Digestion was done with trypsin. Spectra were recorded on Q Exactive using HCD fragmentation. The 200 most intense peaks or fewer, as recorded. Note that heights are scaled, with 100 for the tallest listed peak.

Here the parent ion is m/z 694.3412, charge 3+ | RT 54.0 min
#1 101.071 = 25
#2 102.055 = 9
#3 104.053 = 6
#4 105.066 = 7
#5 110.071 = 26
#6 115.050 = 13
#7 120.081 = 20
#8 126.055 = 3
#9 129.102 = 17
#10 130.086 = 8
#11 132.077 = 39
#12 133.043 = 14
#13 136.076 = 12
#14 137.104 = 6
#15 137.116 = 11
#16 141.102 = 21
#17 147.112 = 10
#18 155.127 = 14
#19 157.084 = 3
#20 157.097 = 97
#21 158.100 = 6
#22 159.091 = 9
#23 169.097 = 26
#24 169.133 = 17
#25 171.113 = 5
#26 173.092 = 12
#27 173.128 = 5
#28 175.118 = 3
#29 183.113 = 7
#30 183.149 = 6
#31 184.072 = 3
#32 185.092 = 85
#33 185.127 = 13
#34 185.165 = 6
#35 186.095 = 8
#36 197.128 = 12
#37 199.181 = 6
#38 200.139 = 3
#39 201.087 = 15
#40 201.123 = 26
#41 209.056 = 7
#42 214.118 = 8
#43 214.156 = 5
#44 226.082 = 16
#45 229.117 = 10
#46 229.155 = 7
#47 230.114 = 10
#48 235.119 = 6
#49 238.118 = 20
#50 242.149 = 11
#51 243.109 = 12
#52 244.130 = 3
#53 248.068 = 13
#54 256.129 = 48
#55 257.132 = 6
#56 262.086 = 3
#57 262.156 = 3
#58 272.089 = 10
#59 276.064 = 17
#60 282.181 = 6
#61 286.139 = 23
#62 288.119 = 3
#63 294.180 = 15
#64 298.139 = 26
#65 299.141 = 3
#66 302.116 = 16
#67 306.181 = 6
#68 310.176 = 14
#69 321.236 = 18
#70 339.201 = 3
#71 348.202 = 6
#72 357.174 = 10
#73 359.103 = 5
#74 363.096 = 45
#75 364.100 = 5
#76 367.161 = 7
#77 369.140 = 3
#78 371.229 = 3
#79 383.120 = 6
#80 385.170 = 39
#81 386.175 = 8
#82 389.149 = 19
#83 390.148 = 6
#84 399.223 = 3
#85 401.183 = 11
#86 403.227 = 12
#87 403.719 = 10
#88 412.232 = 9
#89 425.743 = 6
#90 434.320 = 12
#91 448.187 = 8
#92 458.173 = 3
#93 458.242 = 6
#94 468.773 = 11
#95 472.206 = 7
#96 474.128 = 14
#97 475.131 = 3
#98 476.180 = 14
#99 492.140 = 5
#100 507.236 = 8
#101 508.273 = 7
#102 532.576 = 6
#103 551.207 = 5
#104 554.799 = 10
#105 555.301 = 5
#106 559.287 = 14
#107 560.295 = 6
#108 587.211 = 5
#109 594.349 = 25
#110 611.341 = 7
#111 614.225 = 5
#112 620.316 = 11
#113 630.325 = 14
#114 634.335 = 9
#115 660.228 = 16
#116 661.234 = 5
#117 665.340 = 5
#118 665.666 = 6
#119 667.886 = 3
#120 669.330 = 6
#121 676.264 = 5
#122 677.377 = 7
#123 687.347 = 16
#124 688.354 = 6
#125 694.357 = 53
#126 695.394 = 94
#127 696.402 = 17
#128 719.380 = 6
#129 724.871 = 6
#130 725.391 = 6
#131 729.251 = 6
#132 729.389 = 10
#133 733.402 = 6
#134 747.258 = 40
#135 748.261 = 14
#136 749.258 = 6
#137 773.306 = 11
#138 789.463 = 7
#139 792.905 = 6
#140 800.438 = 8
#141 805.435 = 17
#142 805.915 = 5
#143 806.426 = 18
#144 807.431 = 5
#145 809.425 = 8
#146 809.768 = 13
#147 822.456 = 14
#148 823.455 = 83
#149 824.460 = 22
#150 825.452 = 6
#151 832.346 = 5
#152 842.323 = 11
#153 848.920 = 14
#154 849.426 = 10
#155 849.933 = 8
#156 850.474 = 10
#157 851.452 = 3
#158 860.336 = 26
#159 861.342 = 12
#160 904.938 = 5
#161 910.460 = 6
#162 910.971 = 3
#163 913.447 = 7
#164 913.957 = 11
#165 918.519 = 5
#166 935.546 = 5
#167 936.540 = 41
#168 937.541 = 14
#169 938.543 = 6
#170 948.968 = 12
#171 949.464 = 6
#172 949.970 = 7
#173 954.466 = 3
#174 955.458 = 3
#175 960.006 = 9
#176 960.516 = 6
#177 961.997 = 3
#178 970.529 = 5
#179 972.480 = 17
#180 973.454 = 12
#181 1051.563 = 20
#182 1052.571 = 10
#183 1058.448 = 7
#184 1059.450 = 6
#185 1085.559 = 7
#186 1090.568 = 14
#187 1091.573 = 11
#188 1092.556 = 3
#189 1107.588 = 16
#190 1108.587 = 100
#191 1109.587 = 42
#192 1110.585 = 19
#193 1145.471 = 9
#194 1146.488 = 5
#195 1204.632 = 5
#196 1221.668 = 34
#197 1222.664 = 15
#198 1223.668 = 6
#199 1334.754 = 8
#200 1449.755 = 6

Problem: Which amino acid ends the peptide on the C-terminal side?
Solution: Lysine (K)

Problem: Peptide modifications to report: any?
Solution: Yes, as follows: carbamidomethylation on C6, carbamidomethylation on C15, a heavy SILAC label on R17 and a heavy SILAC label on K18.

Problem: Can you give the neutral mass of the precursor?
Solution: 2080.002 Da, the result of (m/z minus 1.00728) times 3.

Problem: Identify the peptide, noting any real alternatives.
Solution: SPAESC[Carbamidomethyl]DLLGDIQTC[Carbamidomethyl]IR[Label:13C(6)15N(4)]K[Label:13C(6)15N(2)]
Probability correct: 99%
Other contenders: none close

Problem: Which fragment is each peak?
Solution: immonium Q 101.07 | immonium E 102.06 | immonium C(cam) 133.04 | y1-H2O 137.12 | internal-PA-CO 141.10 | y1 155.13 | a2 157.10 | a2 isotope 158.10 | internal-PA 169.10 | internal-LG 171.11 | internal-AE-CO 173.09 | b2 185.09 | b2 isotope 186.10 | internal-AE 201.09 | internal-DL-CO 201.12 | internal-IQ-CO 214.16 | internal-DL 229.12 | internal-QT 230.11 | b3-H2O 238.12 | internal-IQ 242.15 | internal-SC[Carbamidomethyl] 248.07 | b3 256.13 | b3 isotope 257.13 | internal-TC[Carbamidomethyl] 262.09 | internal-C[Carbamidomethyl]D 276.06 | internal-LGD 286.14 | internal-AES 288.12 | internal-PAE 298.14 | internal-PAE isotope 299.14 | y2 321.24 | y5-H2O++ 339.20 | y5++ 348.20 | a4 357.17 | internal-SC[Carbamidomethyl]D 363.10 | internal-SC[Carbamidomethyl]D isotope 364.10 | b4-H2O 367.16 | b4 385.17 | b4 isotope 386.18 | internal-C[Carbamidomethyl]DL 389.15 | internal-C[Carbamidomethyl]DL isotope 390.15 | internal-DLLG 399.22 | y6-H2O++ 403.23 | y6-NH3++ 403.72 | y6++ 412.23 | y3 434.32 | y7++ 468.77 | b5 472.21 | internal-SC[Carbamidomethyl]DL 476.18 | internal-ESC[Carbamidomethyl]D 492.14 | y9++ 554.80 | y9++ isotope 555.30 | y4 594.35 | y10++ 611.34 | b6-H2O 614.23 | internal-PAESC[Carbamidomethyl]D 660.23 | internal-PAESC[Carbamidomethyl]D isotope 661.23 | y11++ 667.89 | y12++ 725.39 | b7-H2O 729.25 | b7 747.26 | b7 isotope 748.26 | b7 2nd isotope 749.26 | y6-NH3 806.43 | y6-NH3 isotope 807.43 | y6 823.46 | y6 isotope 824.46 | a8 832.35 | y14++ 848.92 | y14++ isotope 849.43 | y14++ 2nd isotope 849.93 | b8 860.34 | b8 isotope 861.34 | y15-NH3++ 904.94 | y15++ 913.45 | y15++ isotope 913.96 | y7-H2O 918.52 | y7 936.54 | y7 isotope 937.54 | y7 2nd isotope 938.54 | y16++ 948.97 | y16++ isotope 949.46 | y16++ 2nd isotope 949.97 | y8 1051.56 | y8 isotope 1052.57 | y9-H2O 1090.57 | y9-H2O isotope 1091.57 | y9 1108.59 | y9 isotope 1109.59 | y9 2nd isotope 1110.59 | b11 1145.47 | y10 1221.67 | y10 isotope 1222.66 | y10 2nd isotope 1223.67 | y11 1334.75

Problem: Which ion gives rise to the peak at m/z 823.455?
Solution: m/z 823.455 = y6; the last 6 residues (QTCIRK), charge 1+.